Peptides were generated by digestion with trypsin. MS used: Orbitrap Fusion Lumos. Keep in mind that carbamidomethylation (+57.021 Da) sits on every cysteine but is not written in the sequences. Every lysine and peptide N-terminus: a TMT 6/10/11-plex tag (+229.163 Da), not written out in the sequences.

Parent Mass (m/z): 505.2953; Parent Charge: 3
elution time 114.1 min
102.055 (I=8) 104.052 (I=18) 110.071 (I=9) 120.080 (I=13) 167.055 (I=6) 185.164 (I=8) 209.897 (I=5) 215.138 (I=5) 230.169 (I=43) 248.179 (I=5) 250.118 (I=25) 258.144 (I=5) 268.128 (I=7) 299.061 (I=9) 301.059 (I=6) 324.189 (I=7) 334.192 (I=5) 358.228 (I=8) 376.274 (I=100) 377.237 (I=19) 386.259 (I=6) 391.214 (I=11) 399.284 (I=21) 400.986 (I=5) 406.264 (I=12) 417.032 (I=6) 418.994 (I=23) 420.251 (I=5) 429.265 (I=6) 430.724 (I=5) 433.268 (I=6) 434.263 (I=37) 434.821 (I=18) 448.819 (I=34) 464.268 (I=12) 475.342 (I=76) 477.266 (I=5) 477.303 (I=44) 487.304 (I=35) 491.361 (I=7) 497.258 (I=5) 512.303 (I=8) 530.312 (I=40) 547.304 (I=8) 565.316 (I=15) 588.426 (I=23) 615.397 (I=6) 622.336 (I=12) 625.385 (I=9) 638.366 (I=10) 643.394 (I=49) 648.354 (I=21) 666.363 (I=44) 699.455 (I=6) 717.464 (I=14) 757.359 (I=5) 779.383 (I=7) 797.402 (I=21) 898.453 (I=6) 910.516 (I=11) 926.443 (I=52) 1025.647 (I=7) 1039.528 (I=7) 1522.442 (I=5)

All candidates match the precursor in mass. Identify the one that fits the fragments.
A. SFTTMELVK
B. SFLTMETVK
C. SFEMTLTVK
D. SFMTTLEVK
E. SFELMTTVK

SFTTMELVK, candidate A. Matched ions (b and y): 10 for A, 4 for B, 4 for C, 6 for D and 4 for E.

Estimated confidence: very strong
Assigned peaks:
immonium E: 102.055
immonium M: 104.052
immonium F: 120.080
whole tag: 230.169
y1: 376.274
b2: 464.268
y2: 475.342
b3-18: 547.304
b3: 565.316
y3: 588.426
a4: 638.366
b4-18: 648.354
b4: 666.363
y4-18: 699.455
y4: 717.464
b5: 797.402
a6: 898.453
b6: 926.443
b7: 1039.528